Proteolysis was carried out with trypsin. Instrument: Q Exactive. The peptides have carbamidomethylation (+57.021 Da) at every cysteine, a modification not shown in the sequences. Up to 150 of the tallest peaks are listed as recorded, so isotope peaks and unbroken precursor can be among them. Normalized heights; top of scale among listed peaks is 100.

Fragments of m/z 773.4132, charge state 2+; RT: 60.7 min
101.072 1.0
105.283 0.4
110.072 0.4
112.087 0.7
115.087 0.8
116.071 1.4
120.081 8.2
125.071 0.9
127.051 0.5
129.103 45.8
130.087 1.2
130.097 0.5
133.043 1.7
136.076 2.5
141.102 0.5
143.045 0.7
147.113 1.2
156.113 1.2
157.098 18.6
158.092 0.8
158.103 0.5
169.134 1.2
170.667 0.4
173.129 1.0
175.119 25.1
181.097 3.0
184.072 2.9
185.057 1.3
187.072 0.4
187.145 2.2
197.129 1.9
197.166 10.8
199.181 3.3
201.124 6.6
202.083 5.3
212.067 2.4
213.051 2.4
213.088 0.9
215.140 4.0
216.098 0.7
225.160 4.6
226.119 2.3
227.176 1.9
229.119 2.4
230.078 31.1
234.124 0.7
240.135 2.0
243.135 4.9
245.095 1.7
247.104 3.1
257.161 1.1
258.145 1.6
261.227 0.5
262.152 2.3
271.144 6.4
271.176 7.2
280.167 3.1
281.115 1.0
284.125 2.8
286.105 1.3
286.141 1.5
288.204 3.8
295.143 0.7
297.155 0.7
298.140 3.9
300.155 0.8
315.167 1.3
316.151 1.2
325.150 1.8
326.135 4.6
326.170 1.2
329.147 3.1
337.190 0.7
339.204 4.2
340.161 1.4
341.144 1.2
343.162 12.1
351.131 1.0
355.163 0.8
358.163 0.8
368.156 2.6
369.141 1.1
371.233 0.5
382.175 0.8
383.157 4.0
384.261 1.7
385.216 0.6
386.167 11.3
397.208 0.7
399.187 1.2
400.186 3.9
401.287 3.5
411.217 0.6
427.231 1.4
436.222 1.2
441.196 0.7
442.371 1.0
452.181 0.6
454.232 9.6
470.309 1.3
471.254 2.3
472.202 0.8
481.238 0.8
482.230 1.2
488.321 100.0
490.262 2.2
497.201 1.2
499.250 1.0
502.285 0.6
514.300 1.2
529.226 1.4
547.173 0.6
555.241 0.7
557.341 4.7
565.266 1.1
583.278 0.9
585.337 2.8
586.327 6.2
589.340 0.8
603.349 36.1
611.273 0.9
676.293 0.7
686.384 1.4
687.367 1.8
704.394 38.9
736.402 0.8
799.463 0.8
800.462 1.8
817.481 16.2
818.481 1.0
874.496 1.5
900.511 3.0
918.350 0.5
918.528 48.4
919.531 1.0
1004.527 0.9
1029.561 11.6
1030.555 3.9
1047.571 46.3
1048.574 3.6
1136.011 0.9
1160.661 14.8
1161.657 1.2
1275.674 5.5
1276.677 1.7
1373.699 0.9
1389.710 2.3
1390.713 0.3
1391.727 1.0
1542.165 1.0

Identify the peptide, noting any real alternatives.
GVNDLETLTN[Deamidated]SLLR
Reliability: 0.99

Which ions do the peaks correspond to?
112.087 is R-NH3 immonium | 129.103 is a(2) | 157.098 is b(2) | 158.092 is y(1)-NH3 | 173.129 is internal-SL-CO | 175.119 is y(1) | 187.145 is internal-TL-CO | 197.129 is internal-TL-H2O | 199.181 is internal-LL-CO | 201.124 is internal-SL | 202.083 is internal-ND-CO | 215.140 is internal-TL | 227.176 is internal-LL | 229.119 is internal-DL | 230.078 is internal-ND | 243.135 is internal-LE | 271.144 is b(3) | 271.176 is y(2)-NH3 | 288.204 is y(2) | 298.140 is internal-N[Deamidated]SL-H2O | 316.151 is internal-N[Deamidated]SL | 329.147 is internal-VND | 343.162 is internal-NDL | 358.163 is internal-DLE | 368.156 is b(4)-H2O | 369.141 is b(4)-NH3 | 384.261 is y(3)-NH3 | 386.167 is b(4) | 401.287 is y(3) | 470.309 is y(4)-H2O | 471.254 is a(5) | 472.202 is internal-NDLE | 481.238 is b(5)-H2O | 482.230 is b(5)-NH3 | 488.321 is y(4) | 499.250 is b(5) | 585.337 is y(5)-H2O | 586.327 is y(5)-NH3 | 603.349 is y(5) | 611.273 is b(6)-NH3 | 686.384 is y(6)-H2O | 687.367 is y(6)-NH3 | 704.394 is y(6) | 799.463 is y(7)-H2O | 800.462 is y(7)-NH3 | 817.481 is y(7) | 818.481 is y(7) M+1 | 900.511 is y(8)-H2O | 918.528 is y(8) | 919.531 is y(8) M+1 | 1029.561 is y(9)-H2O | 1030.555 is y(9)-H2O M+1 | 1047.571 is y(9) | 1048.574 is y(9) M+1 | 1160.661 is y(10) | 1161.657 is y(10) M+1 | 1275.674 is y(11) | 1276.677 is y(11) M+1 | 1389.710 is y(12) | 1390.713 is y(12) M+1

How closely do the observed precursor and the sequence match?
+4.7 ppm, based on a calculated m/z of 773.4096.

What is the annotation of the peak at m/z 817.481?
Identity of m/z 817.481: y(7) - the last 7 residues (LTNSLLR), charge 1+.

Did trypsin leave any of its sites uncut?
No missed sites.